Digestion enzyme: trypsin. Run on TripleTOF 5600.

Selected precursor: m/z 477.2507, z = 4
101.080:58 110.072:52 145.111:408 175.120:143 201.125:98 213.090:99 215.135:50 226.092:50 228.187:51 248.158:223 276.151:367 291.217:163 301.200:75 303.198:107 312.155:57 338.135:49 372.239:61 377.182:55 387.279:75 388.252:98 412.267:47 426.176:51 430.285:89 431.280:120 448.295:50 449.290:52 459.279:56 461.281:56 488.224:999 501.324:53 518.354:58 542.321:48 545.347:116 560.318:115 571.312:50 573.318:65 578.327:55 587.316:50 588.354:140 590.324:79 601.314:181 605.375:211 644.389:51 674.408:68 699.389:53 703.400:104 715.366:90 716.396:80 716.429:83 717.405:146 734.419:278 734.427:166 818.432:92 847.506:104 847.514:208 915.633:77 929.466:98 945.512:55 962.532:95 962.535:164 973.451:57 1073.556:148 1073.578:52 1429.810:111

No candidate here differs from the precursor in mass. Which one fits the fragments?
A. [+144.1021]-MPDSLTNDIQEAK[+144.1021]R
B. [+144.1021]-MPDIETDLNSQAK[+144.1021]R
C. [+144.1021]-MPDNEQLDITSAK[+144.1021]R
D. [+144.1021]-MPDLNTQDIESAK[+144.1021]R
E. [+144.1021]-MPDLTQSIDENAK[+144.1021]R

Option D.

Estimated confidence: 99%
Marked peaks: 175.120 = y1+, 248.158 = a1+, 276.151 = b1+, 303.198 = y4++, 430.285 = y2-NH3+, 488.224 = b3+, 501.324 = y3-NH3+, 518.354 = y3+, 560.318 = ESAK[+144.1021] internal, 573.318 = a4+, 587.316 = y9-H2O++, 588.354 = y4-NH3+, 601.314 = b4+, 605.375 = y4+, 715.366 = b5+, 716.429 = y5-H2O+, 717.405 = y5-NH3+, 734.427 = y5+, 847.514 = y6+, 945.512 = y7-NH3+, 962.535 = y7+, 1073.578 = y8-NH3+